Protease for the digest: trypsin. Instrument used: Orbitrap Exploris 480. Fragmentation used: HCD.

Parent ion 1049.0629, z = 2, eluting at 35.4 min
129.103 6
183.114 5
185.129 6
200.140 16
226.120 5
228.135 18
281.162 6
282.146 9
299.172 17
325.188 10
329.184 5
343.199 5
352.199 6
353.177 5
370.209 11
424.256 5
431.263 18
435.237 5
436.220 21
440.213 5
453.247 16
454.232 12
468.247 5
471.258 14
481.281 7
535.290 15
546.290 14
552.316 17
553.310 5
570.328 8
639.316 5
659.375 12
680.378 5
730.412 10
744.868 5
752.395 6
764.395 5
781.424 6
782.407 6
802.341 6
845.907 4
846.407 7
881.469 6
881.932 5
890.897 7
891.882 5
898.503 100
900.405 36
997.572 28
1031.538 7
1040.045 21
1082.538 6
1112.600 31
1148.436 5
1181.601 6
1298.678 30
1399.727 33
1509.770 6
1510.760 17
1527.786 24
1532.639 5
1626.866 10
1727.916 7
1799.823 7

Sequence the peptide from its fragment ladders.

The neutral mass calculated from the precursor m/z 1049.0629 and charge 2+ is 2096.111 Da.

y ions: C-terminus first, starting mass water plus a proton (19.018):
y ion 431.263: +412.245 = residues left unassigned
y ion 546.290: +115.027 = D
y ion 659.375: +113.085 = L/I
y ion 730.412: +71.037 = A
y ion 898.503: +168.091 = a mass that would fit A + P
y ion 997.572: +99.069 = V
y ion 1112.600: +115.028 = D
y ion 1298.678: +186.078 = W
y ion 1399.727: +101.049 = T
y ion 1527.786: +128.059 = Q
y ion 1626.866: +99.080 = V
y ion 1727.916: +101.050 = T
What is left from the last y ion to MH+: 369.20 = residues left unassigned

Starting from a proton (1.007), the b series reads from the N-terminus:
b2 228.135: +227.128 = a mass that would fit A + R, or L/I + N, or Q + V
b3 299.172: +71.037 = A
b4 370.209: +71.037 = A
b5 471.258: +101.049 = T
b6 570.328: +99.070 = V

That gives <gap 227.128>AATVQTWDV<gap 168.091>ALD<gap 412.245>; these steps do not settle the rest. Each L may be isoleucine.

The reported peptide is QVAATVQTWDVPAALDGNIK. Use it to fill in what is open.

Gap 227.128 -> QV (227.127)
Gap 168.091 -> PA (168.090)
Gap 412.245 -> GNIK (412.243)
The peptide's calculated mass is 2096.090 Da.

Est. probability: 99%
Peak annotations: y9 (898.503); y13 (1399.727); y11 (1112.600); y12 (1298.678); y10 (997.572); y14 (1527.786); p-H2O++ (1040.045); y4 (431.263); b2 (228.135); y14-NH3 (1510.760); b3 (299.172); b6-H2O (552.316); b5-H2O (453.247); a2 (200.140); b5 (471.258); y5 (546.290); b5-NH3 (454.232); y6 (659.375); b4 (370.209); y7 (730.412); y15 (1626.866); b3-NH3 (282.146); b6 (570.328); y16 (1727.916); b8-H2O (781.424); b4-H2O (352.199); internal AL (185.129); y9-NH3 (881.469); y1-H2O (129.103); b8-NH3 (782.407); b11-H2O (1181.601); b3-H2O (281.162); b10-H2O (1082.538); y14-H2O (1509.770); internal PAALD (468.247); b7-H2O (680.378); internal TVQ (329.184); internal VAAT (343.199); y14++ (764.395)